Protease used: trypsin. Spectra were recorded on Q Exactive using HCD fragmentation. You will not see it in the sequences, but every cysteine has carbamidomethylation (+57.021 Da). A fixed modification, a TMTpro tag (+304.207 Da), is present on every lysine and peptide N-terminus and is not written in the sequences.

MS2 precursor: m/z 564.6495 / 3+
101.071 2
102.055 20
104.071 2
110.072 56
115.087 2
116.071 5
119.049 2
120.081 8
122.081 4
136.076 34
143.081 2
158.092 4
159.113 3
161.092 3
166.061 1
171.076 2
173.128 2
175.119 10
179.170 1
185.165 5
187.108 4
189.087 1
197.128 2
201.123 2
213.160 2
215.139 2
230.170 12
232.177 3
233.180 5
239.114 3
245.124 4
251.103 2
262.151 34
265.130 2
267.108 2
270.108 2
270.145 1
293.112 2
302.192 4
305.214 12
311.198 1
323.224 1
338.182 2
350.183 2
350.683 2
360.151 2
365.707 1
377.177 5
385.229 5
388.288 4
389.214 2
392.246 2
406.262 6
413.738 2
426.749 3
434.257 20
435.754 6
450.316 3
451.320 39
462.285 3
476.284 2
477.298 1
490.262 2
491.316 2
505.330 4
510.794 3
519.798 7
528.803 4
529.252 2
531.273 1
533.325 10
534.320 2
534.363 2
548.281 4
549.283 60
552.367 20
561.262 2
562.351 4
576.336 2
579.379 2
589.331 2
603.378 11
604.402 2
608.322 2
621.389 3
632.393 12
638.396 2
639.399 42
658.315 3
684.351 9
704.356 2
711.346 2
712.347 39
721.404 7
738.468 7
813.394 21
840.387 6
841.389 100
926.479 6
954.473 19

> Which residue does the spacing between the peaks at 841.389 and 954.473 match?
Measured gap 113.084 versus residue mass 113.084: a match to leucine or isoleucine (L/I).

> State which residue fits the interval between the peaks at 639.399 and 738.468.
The residue mass of valine (V) is 99.068, which matches the gap of 99.069.

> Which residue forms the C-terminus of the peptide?
K = lysine.

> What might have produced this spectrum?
{"EDYELVSTK": "confident"}

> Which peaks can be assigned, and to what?
102.055: immonium E, 136.076: immonium Y, 159.113: VS-CO internal, 161.092: ST-CO internal, 171.076: ST-H2O internal, 185.165: LV-CO internal, 187.108: VS internal, 189.087: ST internal, 213.160: LV internal, 293.112: YE internal, 305.214: intact tag, 311.198: y3-H2O^2, 406.262: a1, 434.257: b1, 451.320: y1, 531.273: b2-H2O, 549.283: b2, 552.367: y2, 621.389: y3-H2O, 639.399: y3, 684.351: a3, 712.347: b3, 738.468: y4, 813.394: a4, 841.389: b4, 926.479: a5, 954.473: b5

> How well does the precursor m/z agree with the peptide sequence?
That is an error of -0.5 ppm, since the calculated m/z is 564.6498.